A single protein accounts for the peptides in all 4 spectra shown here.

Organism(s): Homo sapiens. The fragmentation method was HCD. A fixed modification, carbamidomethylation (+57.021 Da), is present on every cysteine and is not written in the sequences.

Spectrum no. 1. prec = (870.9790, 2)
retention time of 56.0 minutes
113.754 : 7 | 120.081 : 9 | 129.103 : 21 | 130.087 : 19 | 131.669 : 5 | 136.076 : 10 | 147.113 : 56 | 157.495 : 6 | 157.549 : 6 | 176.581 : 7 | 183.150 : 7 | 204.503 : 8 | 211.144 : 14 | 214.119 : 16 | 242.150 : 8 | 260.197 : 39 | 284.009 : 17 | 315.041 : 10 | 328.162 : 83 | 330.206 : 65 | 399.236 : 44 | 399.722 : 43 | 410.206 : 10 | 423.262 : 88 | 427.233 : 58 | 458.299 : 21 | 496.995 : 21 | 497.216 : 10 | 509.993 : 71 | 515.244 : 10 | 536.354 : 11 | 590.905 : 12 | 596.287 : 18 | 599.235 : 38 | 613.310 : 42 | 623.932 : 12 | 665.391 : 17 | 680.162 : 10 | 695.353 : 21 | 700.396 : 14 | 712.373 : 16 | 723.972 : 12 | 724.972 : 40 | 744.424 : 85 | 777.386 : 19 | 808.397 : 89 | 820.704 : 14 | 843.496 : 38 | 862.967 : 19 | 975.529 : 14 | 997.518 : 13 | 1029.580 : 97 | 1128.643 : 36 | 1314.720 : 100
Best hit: VNNVWVWVGTQKPLT (99%)
Fragment assignments: 183.15 -> internal PL-CO; 211.14 -> internal PL; 214.12 -> b2; 328.16 -> b3; 330.21 -> y3; 399.24 -> a4; 410.21 -> b4-NH3; 427.23 -> b4; 458.30 -> y4; 596.29 -> b5-NH3; 613.31 -> b5; 695.35 -> b6-NH3; 712.37 -> b6; 744.42 -> y7; 843.50 -> y8; 997.52 -> b8; 1029.58 -> y9; 1128.64 -> y10; 1314.72 -> y11

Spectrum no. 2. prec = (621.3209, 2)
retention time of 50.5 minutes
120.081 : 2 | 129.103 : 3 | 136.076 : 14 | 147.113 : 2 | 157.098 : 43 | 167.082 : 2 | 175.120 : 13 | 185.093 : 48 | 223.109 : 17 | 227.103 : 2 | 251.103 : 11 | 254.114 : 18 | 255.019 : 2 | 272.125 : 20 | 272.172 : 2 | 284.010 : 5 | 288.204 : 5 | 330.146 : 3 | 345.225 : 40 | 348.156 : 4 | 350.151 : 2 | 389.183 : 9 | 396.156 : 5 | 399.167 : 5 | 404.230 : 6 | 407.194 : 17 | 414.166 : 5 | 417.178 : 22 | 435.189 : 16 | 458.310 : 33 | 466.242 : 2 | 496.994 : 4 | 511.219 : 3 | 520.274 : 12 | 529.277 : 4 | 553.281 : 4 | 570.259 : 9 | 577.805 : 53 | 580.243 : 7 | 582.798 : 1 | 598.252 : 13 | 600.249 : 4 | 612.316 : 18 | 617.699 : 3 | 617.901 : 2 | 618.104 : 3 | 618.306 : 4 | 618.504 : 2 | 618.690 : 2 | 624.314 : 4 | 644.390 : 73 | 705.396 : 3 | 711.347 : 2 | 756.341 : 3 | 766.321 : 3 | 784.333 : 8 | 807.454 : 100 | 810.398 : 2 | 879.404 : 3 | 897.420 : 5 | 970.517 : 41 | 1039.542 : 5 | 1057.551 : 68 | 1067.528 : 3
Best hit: SPSYYWIGIR (99%)
Fragment assignments: 136.08 -> immonium Y; 157.10 -> a2; 167.08 -> b2-H2O; 175.12 -> y1; 185.09 -> b2; 223.11 -> internal SY-CO; 251.10 -> internal SY; 254.11 -> b3-H2O; 272.13 -> b3; 288.20 -> y2; 330.15 -> internal PSY-H2O; 345.23 -> y3; 348.16 -> internal PSY; 350.15 -> internal YW; 396.16 -> internal SYY-H2O; 404.23 -> y6++; 407.19 -> a4; 414.17 -> internal SYY; 417.18 -> b4-H2O; 435.19 -> b4; 458.31 -> y4; 511.22 -> internal PSYY; 520.27 -> y8-H2O++; 529.28 -> y8++; 570.26 -> a5; 577.81 -> y9++; 580.24 -> b5-H2O; 598.25 -> b5; 600.25 -> internal SYYW; 612.32 -> precursor-H2O++; 644.39 -> y5; 756.34 -> a6; 766.32 -> b6-H2O; 784.33 -> b6; 807.45 -> y6; 879.40 -> b7-H2O; 897.42 -> b7; 970.52 -> y7; 1039.54 -> y8-H2O; 1057.55 -> y8; 1067.53 -> b9

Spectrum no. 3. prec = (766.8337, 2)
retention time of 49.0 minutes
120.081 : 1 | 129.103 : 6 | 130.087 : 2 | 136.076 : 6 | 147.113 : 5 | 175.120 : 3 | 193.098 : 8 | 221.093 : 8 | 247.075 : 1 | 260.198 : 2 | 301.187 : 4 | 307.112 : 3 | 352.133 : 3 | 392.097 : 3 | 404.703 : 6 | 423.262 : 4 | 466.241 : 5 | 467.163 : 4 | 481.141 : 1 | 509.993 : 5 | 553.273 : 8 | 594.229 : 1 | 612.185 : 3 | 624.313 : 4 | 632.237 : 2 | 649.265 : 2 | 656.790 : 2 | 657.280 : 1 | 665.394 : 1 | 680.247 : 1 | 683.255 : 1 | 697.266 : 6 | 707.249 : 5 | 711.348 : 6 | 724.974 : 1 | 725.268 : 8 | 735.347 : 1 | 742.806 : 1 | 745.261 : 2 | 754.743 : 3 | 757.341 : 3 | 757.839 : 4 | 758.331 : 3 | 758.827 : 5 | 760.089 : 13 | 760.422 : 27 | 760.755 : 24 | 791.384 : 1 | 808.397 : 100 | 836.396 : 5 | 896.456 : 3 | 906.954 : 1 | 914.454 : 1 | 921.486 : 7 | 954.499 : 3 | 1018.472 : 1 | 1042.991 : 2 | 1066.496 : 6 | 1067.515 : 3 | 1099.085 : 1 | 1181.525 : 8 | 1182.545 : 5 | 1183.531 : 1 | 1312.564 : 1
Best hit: [Carbamyl]-YMNCLPSASGSFR (99%)
Fragment assignments: 120.08 -> immonium F; 136.08 -> immonium Y; 175.12 -> y1; 404.70 -> y8++; 466.24 -> y4; 553.27 -> y5; 612.19 -> b4; 624.31 -> y6; 711.35 -> y7; 725.27 -> b5; 757.84 -> precursor-H2O++; 758.33 -> precursor-NH3++; 758.83 -> precursor-NH3++ M+1; 791.38 -> y8-NH3; 808.40 -> y8; 921.49 -> y9

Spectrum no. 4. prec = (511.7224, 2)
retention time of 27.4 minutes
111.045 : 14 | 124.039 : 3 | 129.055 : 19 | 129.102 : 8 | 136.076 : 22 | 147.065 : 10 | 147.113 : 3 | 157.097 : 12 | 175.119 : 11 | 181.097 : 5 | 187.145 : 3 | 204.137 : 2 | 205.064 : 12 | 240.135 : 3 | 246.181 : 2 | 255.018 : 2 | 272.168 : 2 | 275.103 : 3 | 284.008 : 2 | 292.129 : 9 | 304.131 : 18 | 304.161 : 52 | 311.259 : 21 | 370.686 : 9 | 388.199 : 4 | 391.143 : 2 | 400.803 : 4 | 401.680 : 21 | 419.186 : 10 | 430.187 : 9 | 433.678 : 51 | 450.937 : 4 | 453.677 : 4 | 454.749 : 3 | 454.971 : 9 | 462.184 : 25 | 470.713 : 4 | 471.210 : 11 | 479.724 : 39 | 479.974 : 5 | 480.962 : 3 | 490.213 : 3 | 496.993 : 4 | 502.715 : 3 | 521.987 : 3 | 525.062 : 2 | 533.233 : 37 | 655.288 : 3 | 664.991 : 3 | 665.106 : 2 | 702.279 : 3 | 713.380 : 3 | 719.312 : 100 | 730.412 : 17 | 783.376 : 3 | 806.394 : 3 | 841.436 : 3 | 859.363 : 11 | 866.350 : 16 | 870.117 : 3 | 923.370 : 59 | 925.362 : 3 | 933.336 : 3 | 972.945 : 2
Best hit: VGM[Oxidation]WNDER (99%)
Fragment assignments: 129.10 -> a2; 157.10 -> b2; 175.12 -> y1; 205.06 -> internal GM[Oxidation]; 240.14 -> b3-CH4SO; 304.13 -> b3; 304.16 -> y2; 391.14 -> internal GM[Oxidation]W; 401.68 -> y6-CH4SO++; 419.19 -> y3; 430.19 -> y7-CH4SO++; 433.68 -> y6++; 453.68 -> y7-NH3++; 462.18 -> y7++; 479.72 -> precursor-CH4SO++; 490.21 -> b4; 502.72 -> precursor-H2O++; 533.23 -> y4; 655.29 -> b6-CH4SO; 702.28 -> y5-NH3; 719.31 -> y5; 866.35 -> y6; 923.37 -> y7

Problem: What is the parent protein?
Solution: E-selectin (SELE, P16581).

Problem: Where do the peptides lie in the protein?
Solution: SPSYYWIGIR (66-75), VNNVWVWVGTQKPLT (77-91), VGMWNDER (122-129), YMNCLPSASGSFR (377-389).

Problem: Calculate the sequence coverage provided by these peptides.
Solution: The peptides include 46 of the 610 residues of the protein (8%).